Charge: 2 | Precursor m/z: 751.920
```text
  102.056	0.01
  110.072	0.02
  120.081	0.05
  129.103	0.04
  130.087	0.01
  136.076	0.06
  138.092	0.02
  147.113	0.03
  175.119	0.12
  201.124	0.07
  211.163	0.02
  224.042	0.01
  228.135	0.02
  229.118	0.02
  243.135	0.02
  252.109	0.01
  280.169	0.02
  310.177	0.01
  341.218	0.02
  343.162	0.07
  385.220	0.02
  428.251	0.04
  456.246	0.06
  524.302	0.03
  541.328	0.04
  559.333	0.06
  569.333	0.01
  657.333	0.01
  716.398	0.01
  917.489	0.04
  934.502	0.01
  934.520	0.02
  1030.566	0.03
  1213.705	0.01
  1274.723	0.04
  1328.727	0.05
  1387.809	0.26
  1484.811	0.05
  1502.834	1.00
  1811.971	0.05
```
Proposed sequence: DLGGLIFIDLRDR, 99%
Modified residues: none | Monoisotopic mass: 1501.8253 Da | Share of listed intensity explained: 82% | Bond coverage: 9 of 12 | Source protein: Aspartate--tRNA(Asp/Asn) ligase (aspS, O32038) | Neutral mass: 1501.825 Da | Order taken from the database: I8-D9, L10-R11
Interpreted peaks:
- 175.119: y(1)+
- 559.333: y(4)+
- 524.302: y(8)++
- 1274.723: y(11)+
- 1387.809: y(12)+
- 229.118: b(2)+
- 343.162: b(4)+
- 456.246: b(5)+
- 569.333: b(6)+
- 716.398: b(7)+
- 1213.705: b(11)+
- 1328.727: b(12)+
- 657.333: y(5)-NH3+
- 385.220: y(6)-H2O++
- 917.489: y(7)-NH3+
- 1030.566: y(8)-NH3+
- 201.124: a(2)+
- 428.251: a(5)+
- 1502.834: prec+
- 228.135: int LGG
- 341.218: int LGGL
- 120.081: F immonium

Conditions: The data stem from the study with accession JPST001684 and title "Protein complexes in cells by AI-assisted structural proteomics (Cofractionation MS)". Species: Bacillus subtilis subsp. subtilis str. 168. Conditions of this sample: strain: 168. Proteins were subjected to digestion with trypsin. Acquired on Q Exactive.